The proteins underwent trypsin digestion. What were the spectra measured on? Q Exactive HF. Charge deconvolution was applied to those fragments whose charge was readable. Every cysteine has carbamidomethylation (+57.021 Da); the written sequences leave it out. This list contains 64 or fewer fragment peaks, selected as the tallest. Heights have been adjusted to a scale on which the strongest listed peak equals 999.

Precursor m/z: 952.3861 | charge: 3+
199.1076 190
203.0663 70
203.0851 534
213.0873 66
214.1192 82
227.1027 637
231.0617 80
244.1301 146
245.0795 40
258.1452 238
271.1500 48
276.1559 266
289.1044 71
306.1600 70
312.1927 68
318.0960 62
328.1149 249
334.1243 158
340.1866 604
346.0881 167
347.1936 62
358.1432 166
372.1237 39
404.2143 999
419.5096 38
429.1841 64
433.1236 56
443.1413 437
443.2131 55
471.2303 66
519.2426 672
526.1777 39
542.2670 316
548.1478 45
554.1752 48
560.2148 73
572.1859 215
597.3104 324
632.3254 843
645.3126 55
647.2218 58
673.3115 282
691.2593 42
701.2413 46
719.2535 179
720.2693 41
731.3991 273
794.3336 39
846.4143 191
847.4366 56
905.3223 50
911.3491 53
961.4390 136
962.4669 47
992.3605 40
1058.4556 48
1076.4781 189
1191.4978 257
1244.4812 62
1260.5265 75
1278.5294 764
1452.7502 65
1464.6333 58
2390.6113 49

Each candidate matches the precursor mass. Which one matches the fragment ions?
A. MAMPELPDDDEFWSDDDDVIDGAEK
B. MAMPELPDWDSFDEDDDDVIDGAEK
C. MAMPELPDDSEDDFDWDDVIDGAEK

(A)
Ion matches (b and y): 17 for A, 14 for B and 12 for C.

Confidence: 99%
Peak assignments: [(199.1076, "int(PE-CO)"), (203.0663, "int(SD)"), (203.0851, "b(2)"), (213.0873, "int(PD)"), (227.1027, "int(PE)"), (231.0617, "int(DD)"), (258.1452, "y(2)-H2O"), (276.1559, "y(2)"), (318.0960, "int(SDD)"), (328.1149, "int(PDD)"), (334.1243, "b(3)"), (340.1866, "int(PEL)"), (346.0881, "int(DDD)"), (347.1936, "y(3)"), (358.1432, "int(MPE)"), (404.2143, "y(4)"), (429.1841, "int(AMPE)"), (433.1236, "int(SDDD)"), (443.1413, "int(PDDD)"), (443.2131, "int(DDVI)"), (471.2303, "int(MPEL)"), (519.2426, "y(5)"), (560.2148, "b(5)"), (572.1859, "int(PDDDE)"), (632.3254, "y(6)"), (645.3126, "a(6)"), (673.3115, "b(6)"), (719.2535, "int(PDDDEF)"), (731.3991, "y(7)"), (846.4143, "y(8)"), (961.4390, "y(9)"), (1058.4556, "y(10)-H2O"), (1076.4781, "y(10)"), (1191.4978, "y(11)"), (1244.4812, "b(11)"), (1260.5265, "y(12)-H2O"), (1278.5294, "y(12)"), (1464.6333, "y(13)")]